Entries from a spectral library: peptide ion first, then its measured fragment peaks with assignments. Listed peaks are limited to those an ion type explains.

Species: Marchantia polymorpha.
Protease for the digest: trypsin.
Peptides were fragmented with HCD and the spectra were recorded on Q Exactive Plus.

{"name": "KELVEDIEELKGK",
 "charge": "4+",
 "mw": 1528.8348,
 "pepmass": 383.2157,
 "masses": [101.11, 102.06, 129.10, 130.09, 147.11, 186.12, 201.12, 204.13, 215.14, 217.08, 227.07, 229.12, 230.15, 240.13, 241.08, 241.12, 242.19, 243.13, 245.08, 258.14, 259.09, 278.68, 287.68, 314.22, 332.23, 342.20, 343.20, 343.23, 352.20, 353.22, 354.20, 371.23, 372.18, 408.74, 442.30, 445.31, 452.29, 466.26, 470.30, 521.77, 530.78, 556.34, 574.36, 685.39, 703.40, 714.37, 816.48],
 "heights": [9, 71, 88, 8, 13, 6, 100, 33, 12, 3, 12, 15, 3, 23, 5, 8, 16, 11, 14, 32, 18, 5, 3, 8, 27, 3, 48, 5, 12, 27, 9, 91, 8, 14, 9, 21, 4, 17, 38, 28, 5, 7, 27, 16, 56, 6, 5],
 "ion": ["a1+", "immonium E", "y1-H2O+", "y1-NH3+", "y1+", "y2-H2O+", "int. VE-CO", "y2+", "int. EL-CO", "int. ED-CO", "int. ED-H2O", "int. VE", "a2+", "b2-H2O+", "int. EE-H2O", "b2-NH3+", "int. LK", "int. EL", "int. ED", "b2+", "int. EE", "y5-H2O++", "y5++", "y3-H2O+", "y3+", "int. ELV", "y6-H2O++", "a3+", "y6++", "b3-H2O+", "b3-NH3+", "b3+", "int. IEE", "y7++", "a4+", "y4+", "b4-H2O+", "y8++", "b4+", "y9-H2O++", "y9++", "y5-H2O+", "y5+", "y6-H2O+", "y6+", "b6+", "y7+"]}
How sure: 0.99

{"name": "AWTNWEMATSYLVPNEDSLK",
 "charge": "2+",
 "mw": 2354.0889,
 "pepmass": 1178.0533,
 "masses": [129.10, 136.08, 147.11, 159.09, 212.10, 216.10, 230.13, 258.12, 301.13, 316.13, 347.23, 359.17, 402.18, 430.17, 455.20, 456.17, 462.25, 473.21, 543.20, 591.29, 631.30, 642.26, 656.29, 659.29, 771.30, 784.38, 785.36, 788.33, 802.39, 901.46, 919.36, 973.39, 990.41, 1014.54, 1169.53, 1264.64, 1323.55, 1365.68, 1436.72, 1550.72, 1567.76, 1696.81],
 "heights": [2, 2, 3, 4, 2, 3, 2, 7, 3, 1, 4, 2, 3, 2, 2, 5, 3, 3, 1, 2, 2, 2, 3, 4, 4, 4, 4, 3, 100, 17, 2, 3, 2, 9, 2, 10, 2, 11, 8, 2, 8, 5],
 "ion": ["y1-H2O+", "immonium Y", "y1+", "immonium W", "int. PN", "int. TN", "a2+", "b2+", "int. NW", "int. WE", "y3+", "b3+", "int. WTN", "int. NWE", "b4-H2O+", "int. PNED", "y4+", "b4+", "int. PNEDS", "y5+", "a5+", "b5-NH3+", "int. PNEDSL", "b5+", "b6-NH3+", "y14++", "y7-NH3+", "b6+", "y7+", "y8+", "b7+", "b8-NH3+", "b8+", "y9+", "p-NH3++", "y11+", "b11-H2O+", "y12+", "y13+", "y14-NH3+", "y14+", "y15+"]}
How sure: 0.99

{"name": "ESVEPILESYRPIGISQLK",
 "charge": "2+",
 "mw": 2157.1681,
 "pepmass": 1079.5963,
 "masses": [101.07, 102.06, 129.10, 130.09, 136.08, 147.11, 199.07, 216.10, 227.10, 260.20, 298.14, 316.15, 445.19, 453.27, 475.29, 645.40, 752.43, 855.53, 857.49, 922.02, 971.56, 1015.07, 1070.58, 1261.72, 1390.76, 1503.85, 1513.78, 1696.96, 1713.97],
 "heights": [22, 12, 28, 9, 14, 20, 11, 11, 15, 22, 31, 27, 20, 17, 32, 15, 9, 19, 100, 23, 12, 19, 79, 23, 20, 26, 11, 13, 38],
 "ion": ["immonium Q", "a1+", "y1-H2O+", "y1-NH3+", "immonium Y", "y1+", "b2-H2O+", "int. SQ", "int. EP", "y2+", "b3-H2O+", "b3+", "b4+", "int. EPIL", "y4+", "y6+", "y13++", "y8+", "y15++", "y16++", "y17++", "y18++", "p-H2O++", "y11+", "y12+", "y13+", "b13+", "y15-NH3+", "y15+"]}
How sure: 0.99

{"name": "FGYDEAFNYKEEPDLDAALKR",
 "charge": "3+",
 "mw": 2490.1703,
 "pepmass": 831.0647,
 "masses": [102.06, 120.08, 136.08, 175.12, 177.10, 185.09, 193.10, 205.10, 213.09, 221.09, 245.08, 251.10, 262.12, 278.11, 279.10, 279.69, 292.16, 303.21, 316.11, 326.17, 333.15, 336.12, 337.20, 368.16, 387.19, 393.74, 408.14, 416.30, 425.18, 441.20, 463.18, 479.18, 483.19, 487.33, 496.22, 499.78, 555.30, 558.37, 584.23, 594.22, 612.23, 655.27, 665.26, 673.40, 683.27, 692.87, 747.31, 763.03, 774.40, 786.48, 822.91, 825.06, 896.45, 901.51, 904.96, 931.97, 940.48, 944.37, 996.00, 998.56, 1005.00, 1053.51, 1054.00, 1062.51, 1107.43, 1135.53, 1144.04, 1163.55, 1172.56, 1238.63, 1256.64, 1346.55, 1364.58, 1384.74, 1493.62],
 "heights": [4, 100, 92, 20, 14, 3, 6, 30, 7, 4, 6, 3, 4, 2, 10, 4, 5, 4, 7, 3, 4, 8, 2, 10, 3, 6, 5, 5, 2, 4, 3, 3, 19, 9, 2, 41, 5, 29, 3, 4, 6, 3, 4, 21, 7, 13, 4, 9, 14, 17, 4, 3, 4, 9, 34, 3, 37, 3, 6, 62, 27, 4, 7, 41, 3, 4, 15, 4, 28, 3, 20, 4, 3, 8, 8],
 "ion": ["immonium E", "immonium F", "immonium Y", "y1+", "a2+", "int. PD-CO", "int. GY-CO", "b2+", "int. PD", "int. GY", "int. DE", "int. YD-CO", "int. FN", "int. NY", "int. YD", "y5++", "int. YK", "y2+", "int. DEA", "int. PDL", "int. AFN", "int. GYD", "y6++", "b3+", "int. KEE", "y7++", "int. YDE", "y3+", "int. FNY", "int. PDLD", "int. DEAF", "int. YDEA", "b4+", "y4+", "int. AFNY", "y9++", "y10-H2O++", "y5+", "a5+", "b5-H2O+", "b5+", "a6+", "b6-H2O+", "y6+", "b6+", "y12++", "b12++", "y19+++", "y13++", "y7+", "y14-NH3++", "p-H2O+++", "y15-NH3++", "y8+", "y15++", "y16-NH3++", "y16++", "b8+", "y17-H2O++", "y9+", "y17++", "y18-H2O++", "y18-NH3++", "y18++", "b9+", "y19-NH3++", "y19++", "y20-H2O++", "y20++", "y11-H2O+", "y11+", "b11-H2O+", "b11+", "y12+", "b12+"]}
How sure: 0.99